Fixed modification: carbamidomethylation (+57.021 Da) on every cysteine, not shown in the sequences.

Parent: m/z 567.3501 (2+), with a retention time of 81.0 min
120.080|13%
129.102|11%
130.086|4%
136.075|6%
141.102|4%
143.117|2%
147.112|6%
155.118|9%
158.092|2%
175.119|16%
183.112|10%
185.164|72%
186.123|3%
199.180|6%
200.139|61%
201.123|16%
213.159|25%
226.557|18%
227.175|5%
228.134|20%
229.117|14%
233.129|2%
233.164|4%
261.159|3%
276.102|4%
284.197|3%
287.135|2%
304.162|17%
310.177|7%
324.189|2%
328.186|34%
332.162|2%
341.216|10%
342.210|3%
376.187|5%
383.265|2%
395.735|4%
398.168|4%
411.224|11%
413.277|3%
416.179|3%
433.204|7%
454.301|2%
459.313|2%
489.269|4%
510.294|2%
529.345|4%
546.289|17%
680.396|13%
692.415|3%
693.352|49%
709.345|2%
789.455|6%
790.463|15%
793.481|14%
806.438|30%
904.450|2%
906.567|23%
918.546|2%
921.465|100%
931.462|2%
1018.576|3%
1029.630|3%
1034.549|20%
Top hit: NILLLGVTYK 99%
Formula: C54H92N12O14 | Monoisotopic mass: 1132.6856 Da | Precursor error: +0.0 ppm | Bond coverage: 7 of 9 | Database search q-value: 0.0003 | Protein match: Nucleotide sugar dehydrogenase (CBS1_08435, A0ABX5QT96) | Protein positions: 326-335 | Residues the ladder does not order: N1-I2, L5-G6
Identified fragments: 147.112 -> y1+; 310.177 -> y2+; 411.224 -> y3+; 510.294 -> y4+; 680.396 -> y6+; 793.481 -> y7+; 906.567 -> y8+; 228.134 -> b2+; 341.216 -> b3+; 454.301 -> b4+; 129.102 -> y1-H2O+; 130.086 -> y1-NH3+; 324.189 -> b3-NH3+; 200.139 -> a2+; 284.197 -> int(LLG); 383.265 -> int(LLGV); 136.075 -> immonium Y
Probably co-isolated: VLDIFLEER/2 at m/z 567.31, with 175.119 -> y1+; 213.159 -> b2+; 304.162 -> y2+; 328.186 -> b3+; 433.204 -> y3+; 546.289 -> y4+; 693.352 -> y5+; 806.438 -> y6+; 921.465 -> y7+; 1034.549 -> y8+

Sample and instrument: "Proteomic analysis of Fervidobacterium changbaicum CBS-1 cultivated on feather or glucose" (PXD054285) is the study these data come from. Sample: Fervidobacterium changbaicum. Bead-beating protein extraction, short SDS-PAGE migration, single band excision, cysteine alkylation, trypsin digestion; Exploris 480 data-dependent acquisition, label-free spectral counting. Digestion of the proteins employed trypsin. Analysis was carried out on Orbitrap Exploris 480.